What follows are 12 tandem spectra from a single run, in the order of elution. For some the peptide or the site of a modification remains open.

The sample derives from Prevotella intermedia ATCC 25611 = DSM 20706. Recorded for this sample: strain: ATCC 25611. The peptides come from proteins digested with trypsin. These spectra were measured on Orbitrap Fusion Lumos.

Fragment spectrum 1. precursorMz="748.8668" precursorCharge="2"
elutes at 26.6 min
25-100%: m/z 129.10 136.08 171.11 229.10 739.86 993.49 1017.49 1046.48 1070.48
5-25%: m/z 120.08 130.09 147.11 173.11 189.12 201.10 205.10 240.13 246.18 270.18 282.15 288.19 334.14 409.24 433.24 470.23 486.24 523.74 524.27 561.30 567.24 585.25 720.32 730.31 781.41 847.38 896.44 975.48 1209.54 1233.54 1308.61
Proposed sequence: FGEK[Acetyl]PDGTVDYVK, 0.45; or [Acetyl]-FGEKPDGTVDYVK, 0.45
Ion assignments under the best match: 993.49: y9 | 129.10: y1-H2O | 739.86: precursor-H2O++ | 136.08: Y immonium | 1070.48: b10-H2O | 585.25: internal PDGTVD | 147.11: y1 | 781.41: y7 | 130.09: y1-NH3 | 205.10: b2 | 409.24: y3 | 334.14: b3 | 246.18: y2 | 524.27: y4 | 486.24: b4-H2O | 975.48: y9-H2O | 1233.54: b11-H2O | 120.08: F immonium | 896.44: y8 | 470.23: internal PDGTV

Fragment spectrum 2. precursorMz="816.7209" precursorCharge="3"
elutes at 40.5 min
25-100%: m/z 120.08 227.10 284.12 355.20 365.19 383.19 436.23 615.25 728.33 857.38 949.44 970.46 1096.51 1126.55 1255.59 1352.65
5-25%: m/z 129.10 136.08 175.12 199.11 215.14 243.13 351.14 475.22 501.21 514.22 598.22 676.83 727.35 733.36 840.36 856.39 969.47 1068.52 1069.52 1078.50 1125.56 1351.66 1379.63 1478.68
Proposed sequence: LNHAPEATDFPEGVIELNNN[Ammonia-loss]DR, 0.35; or LNHAPEATDFPEGVIELNN[Ammonia-loss]NDR, 0.35; or LNHAPEATDFPEGVIELN[Ammonia-loss]NNDR, 0.05
Ion assignments under the best match: 857.38: y7 | 970.46: y8 | 728.33: y6 | 1126.55: y10 | 1096.51: b10 | 284.12: internal PEG | 436.23: b4 | 615.25: y5 | 120.08: F immonium | 227.10: internal PE | 949.44: b9 | 1352.65: y12 | 1255.59: y11 | 365.19: b3 | 383.19: internal PEGV | 1069.52: y9 | 501.21: y4 | 676.83: y12++ | 475.22: b9++ | 1068.52: a10 | 215.14: internal IE-CO | 733.36: b7 | 243.13: internal IE | 175.12: y1 | 1379.63: b13 | 199.11: internal PE-CO | 598.22: y5-NH3 | 1478.68: b14 | 1078.50: b10-H2O | 514.22: internal PEATD | 840.36: y7-NH3

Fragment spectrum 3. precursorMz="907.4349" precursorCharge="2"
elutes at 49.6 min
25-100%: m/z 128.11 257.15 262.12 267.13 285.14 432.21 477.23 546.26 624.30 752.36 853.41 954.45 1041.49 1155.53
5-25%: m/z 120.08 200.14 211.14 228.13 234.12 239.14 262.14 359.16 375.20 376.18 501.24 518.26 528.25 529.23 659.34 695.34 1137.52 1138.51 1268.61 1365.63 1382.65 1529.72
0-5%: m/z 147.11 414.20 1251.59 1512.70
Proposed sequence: [Acetyl]-LEFNINSTTGAFTNDK, 0.65
Ion assignments: 285.14: b2 | 1155.53: y11 | 257.15: a2 | 128.11: a1 | 546.26: b4 | 477.23: y4 | 624.30: y5 | 1041.49: y10 | 752.36: y7 | 432.21: b3 | 853.41: y8 | 267.13: b2-H2O | 262.12: internal FN | 954.45: y9 | 659.34: b5 | 1268.61: y12 | 1138.51: y11-NH3 | 376.18: y3 | 120.08: F immonium | 1382.65: y13 | 695.34: y6 | 1529.72: y14 | 262.14: y2 | 1137.52: y11-H2O | 518.26: a4 | 200.14: internal NI-CO | 375.20: internal FNI | 234.12: internal FN-CO | 359.16: y3-NH3 | 528.25: b4-H2O | 529.23: b4-NH3 | 1365.63: y13-NH3 | 228.13: internal NI | 1251.59: y12-NH3 | 147.11: y1 | 1512.70: y14-NH3 | 414.20: b3-H2O

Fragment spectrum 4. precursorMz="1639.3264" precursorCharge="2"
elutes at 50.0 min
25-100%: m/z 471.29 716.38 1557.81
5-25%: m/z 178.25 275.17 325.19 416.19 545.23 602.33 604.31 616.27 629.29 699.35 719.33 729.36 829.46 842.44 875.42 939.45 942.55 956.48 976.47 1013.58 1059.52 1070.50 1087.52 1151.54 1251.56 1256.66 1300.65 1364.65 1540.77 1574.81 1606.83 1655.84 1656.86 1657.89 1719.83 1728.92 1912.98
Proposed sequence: VFDKNDGVTM[Oxidation]QIGQAVPGFNEALLNMPVGAK at M+1, 0.99
Molecular formula: C144H230N38O45S2
Intensity explained: 79%
Ion assignments: 1557.81: y15 | 471.29: y5 | 716.38: y7 | 829.46: y8 | 602.33: y6 | 1719.83: b16 | 719.33: b6 | 275.17: y3 | 942.55: y9 | 1656.86: y16 | 1256.66: y12 | 875.42: b8 | 616.27: internal PGFNEA | 545.23: internal PGFNE | 1364.65: b12 | 1013.58: y10 | 325.19: internal AVPG | 1655.84: b16-CH4SO | 1540.77: y15-NH3 | 1912.98: y19 | 1300.65: b12-CH4SO | 604.31: b5 | 976.47: b9 | 416.19: internal PGFN | 1251.56: b11 | 1606.83: precursor-CH4SO++ | 699.35: y7-NH3

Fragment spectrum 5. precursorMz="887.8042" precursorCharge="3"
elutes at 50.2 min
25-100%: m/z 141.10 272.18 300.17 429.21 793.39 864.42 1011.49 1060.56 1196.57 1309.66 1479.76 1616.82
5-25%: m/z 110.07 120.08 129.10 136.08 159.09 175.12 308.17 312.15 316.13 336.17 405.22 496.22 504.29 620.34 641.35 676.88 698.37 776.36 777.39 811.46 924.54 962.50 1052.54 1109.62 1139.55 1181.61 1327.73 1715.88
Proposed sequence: IWEIPVHAVHGLLGQFAPSLGM[Dioxidation]TR, 0.85
Molecular formula: C122H189N33O32S
Intensity explained: 82%
Ion assignments: 793.39: y7 | 429.21: b3 | 300.17: b2 | 1196.57: y11 | 272.18: a2 | 1060.56: y20++ | 1011.49: y9 | 864.42: y8 | 1479.76: y14 | 1616.82: y15 | 1309.66: y12 | 316.13: internal WE | 405.22: internal PVHA | 159.09: W immonium | 504.29: internal PVHAV | 620.34: b11++ | 1139.55: y10 | 641.35: internal PVHAVH | 962.50: y18++ | 120.08: F immonium | 496.22: y4 | 1181.61: y22++ | 776.36: y7-NH3 | 110.07: H immonium | 676.88: b12++ | 308.17: internal VHA | 1715.88: y16 | 175.12: y1

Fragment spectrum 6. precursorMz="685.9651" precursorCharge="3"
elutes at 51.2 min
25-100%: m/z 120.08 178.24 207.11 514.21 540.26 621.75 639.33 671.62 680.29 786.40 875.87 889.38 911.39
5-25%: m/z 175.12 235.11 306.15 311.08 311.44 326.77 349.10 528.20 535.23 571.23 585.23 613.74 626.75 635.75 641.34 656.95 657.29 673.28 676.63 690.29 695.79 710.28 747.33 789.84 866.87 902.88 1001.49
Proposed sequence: SFAEELPNENTFVSFMR + a calcium ion in place of two protons (+37.947 Da) (site open), 0.90
Ion assignments: 207.11: a2 | 911.39: y15++ | 680.29: precursor-NH3+++ | 540.26: y4 | 639.33: y5 | 120.08: F immonium | 786.40: y6 | 875.87: y14++ | 657.29: y16+++ 13C | 1001.49: y8 | 235.11: b2 | 902.88: y15-NH3++ | 175.12: y1 | 866.87: y14-H2O++ | 656.95: y16+++ | 306.15: b3 | 690.29: y11++

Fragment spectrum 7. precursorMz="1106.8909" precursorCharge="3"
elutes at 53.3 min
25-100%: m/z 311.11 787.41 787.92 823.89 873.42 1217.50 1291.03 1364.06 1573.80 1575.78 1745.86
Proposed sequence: [Formyl]-VFDKNDGITMQIGQAVPGFNEALLNM[Oxidation]PVGAK, 0.15; or VFDKNDGIT[Formyl]MQIGQAVPGFNEALLNM[Oxidation]PVGAK, 0.05; or [Formyl]-VFDKNDGITMQIGQAVP[Oxidation]GFNEALLNMPVGAK, 0.05
Ion assignments under the best match: 787.41: y15++ | 1573.80: y15 | 823.89: b15++ | 1745.86: b16 | 873.42: b16++ | 1575.78: b14

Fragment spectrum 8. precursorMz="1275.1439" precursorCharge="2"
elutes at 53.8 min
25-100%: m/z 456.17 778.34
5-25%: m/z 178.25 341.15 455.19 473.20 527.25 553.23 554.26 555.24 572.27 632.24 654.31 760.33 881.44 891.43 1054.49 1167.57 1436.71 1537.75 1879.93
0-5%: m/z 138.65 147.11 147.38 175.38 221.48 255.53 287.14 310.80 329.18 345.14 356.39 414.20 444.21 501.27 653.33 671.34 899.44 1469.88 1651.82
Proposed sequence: QSAADVVLDITPTAIYLPQM[Dioxidation]GGEK, 0.85
Molecular formula: C111H181N27O39S
Intensity explained: 82%
Ion assignments: 778.34: y7 | 456.17: b5-NH3 | 1436.71: y13 | 891.43: y8 | 555.24: b6-NH3 | 1537.75: y14 | 455.19: b5-H2O | 1054.49: y9 | 654.31: b7-NH3 | 341.15: b4-NH3 | 553.23: y5 | 632.24: internal PQM[Dioxidation]GGE | 554.26: b6-H2O | 760.33: y7-H2O | 572.27: b6 | 473.20: b5 | 1167.57: y10 | 881.44: b9-H2O | 671.34: b7 | 899.44: b9 | 653.33: b7-H2O | 287.14: b3 | 345.14: internal SAAD | 147.11: y1

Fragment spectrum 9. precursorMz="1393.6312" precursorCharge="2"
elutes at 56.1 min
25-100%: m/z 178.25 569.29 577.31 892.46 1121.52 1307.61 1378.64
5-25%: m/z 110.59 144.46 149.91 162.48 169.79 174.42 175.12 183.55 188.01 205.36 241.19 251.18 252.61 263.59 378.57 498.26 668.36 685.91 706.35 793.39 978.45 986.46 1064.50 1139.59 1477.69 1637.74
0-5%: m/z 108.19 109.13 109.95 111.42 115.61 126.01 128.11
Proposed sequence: [Acetyl]-IIDNAVM[Oxidation]NGYC[Carbamidomethyl]VAWGGDVSEPGFTR, 0.85
Molecular formula: C121H180N32O40S2
Intensity explained: 72%
Ion assignments: 577.31: y5 | 1121.52: y11 | 569.29: b5 | 1307.61: y12 | 1378.64: y13 | 892.46: y8 | 793.39: y7 | 1637.74: y15 | 986.46: b9 | 1064.50: y10 | 498.26: b4 | 668.36: b6 | 241.19: a2 | 706.35: y6 | 175.12: y1 | 251.18: b2-H2O | 128.11: a1

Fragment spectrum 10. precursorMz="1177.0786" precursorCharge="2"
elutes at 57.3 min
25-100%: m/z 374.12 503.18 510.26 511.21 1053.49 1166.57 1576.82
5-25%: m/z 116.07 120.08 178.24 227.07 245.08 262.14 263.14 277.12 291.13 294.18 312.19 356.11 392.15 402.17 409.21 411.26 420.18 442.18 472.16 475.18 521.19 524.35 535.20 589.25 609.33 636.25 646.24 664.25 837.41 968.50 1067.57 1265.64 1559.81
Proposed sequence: EDEFE[Methyl]LPTLVLSENNVTFDK, 0.90
Molecular formula: C105H161N23O38
Intensity explained: 84%
Ion assignments: 1576.82: y14 | 1053.49: y9 | 1166.57: y10 | 510.26: y4 | 374.12: b3 | 503.18: b4-H2O | 1265.64: y11 | 245.08: b2 | 356.11: b3-H2O | 392.15: internal DEF | 291.13: internal FE[Methyl] | 837.41: y7 | 120.08: F immonium | 312.19: internal LPT | 535.20: internal DEFE[Methyl] | 411.26: internal PTLV | 1559.81: y14-NH3 | 277.12: internal EF | 521.19: b4 | 664.25: b5 | 402.17: internal EFE[Methyl]-H2O | 227.07: b2-H2O | 294.18: internal LPT-H2O | 646.24: b5-H2O | 524.35: internal PTLVL | 263.14: internal FE[Methyl]-CO | 409.21: y3 | 636.25: a5 | 420.18: internal EFE[Methyl] | 609.33: y5 | 262.14: y2

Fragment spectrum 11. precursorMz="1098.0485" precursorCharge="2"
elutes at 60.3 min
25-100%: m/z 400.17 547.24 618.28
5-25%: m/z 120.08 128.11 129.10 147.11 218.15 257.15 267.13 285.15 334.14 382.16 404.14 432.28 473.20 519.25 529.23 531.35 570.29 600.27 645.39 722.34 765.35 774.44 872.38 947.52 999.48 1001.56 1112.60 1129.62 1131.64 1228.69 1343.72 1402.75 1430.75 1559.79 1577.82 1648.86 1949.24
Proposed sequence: [Acetyl]-IEDFAFSDVQNLENVTIAK, 0.85
Molecular formula: C98H151N23O34
Intensity explained: 88%
Protein match: Cell surface protein (CUC04_01265, A0A2G9IEI3)
Position in protein: 383-401
Ion assignments: 400.17: b3 | 618.28: b5 | 547.24: b4 | 432.28: y4 | 218.15: y2 | 1430.75: y13 | 128.11: a1 | 519.25: a4 | 1577.82: y14 | 1129.62: y10 | 765.35: b6 | 1001.56: y9 | 645.39: y6 | 267.13: b2-H2O | 774.44: y7 | 257.15: a2 | 1343.72: y12 | 285.15: b2 | 1228.69: y11 | 120.08: F immonium | 129.10: y1-H2O | 1112.60: y10-NH3 | 147.11: y1 | 529.23: b4-H2O | 1648.86: y15 | 600.27: b5-H2O | 531.35: y5 | 382.16: b3-H2O | 334.14: internal DFA

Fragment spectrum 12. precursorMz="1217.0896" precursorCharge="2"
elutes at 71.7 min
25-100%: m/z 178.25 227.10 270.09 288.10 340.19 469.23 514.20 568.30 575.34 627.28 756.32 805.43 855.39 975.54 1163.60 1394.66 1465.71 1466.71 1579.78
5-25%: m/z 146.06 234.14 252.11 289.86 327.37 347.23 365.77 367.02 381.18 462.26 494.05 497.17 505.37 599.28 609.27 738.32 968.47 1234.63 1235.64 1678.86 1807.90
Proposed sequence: [Acetyl]-MNPELEVLAC[Carbamidomethyl]AGMGLTELDLSK, 0.85
Molecular formula: C103H173N25O36S3
Intensity explained: 81%
Ion assignments: 469.23: internal PELE | 756.32: b6 | 514.20: b4 | 340.19: internal PEL | 227.10: internal PE | 1466.71: y14 13C | 1163.60: y11 | 1465.71: y14 | 855.39: b7 | 627.28: b5 | 288.10: b2 | 568.30: internal PELEV | 805.43: y7 | 975.54: y9 | 270.09: b2-H2O | 575.34: y5 | 1394.66: y13 | 1235.64: y12 13C | 462.26: y4 | 968.47: b8 | 234.14: y2 | 1234.63: y12 | 599.28: a5 | 497.17: b4-NH3 | 347.23: y3 | 738.32: b6-H2O | 609.27: b5-H2O | 146.06: a1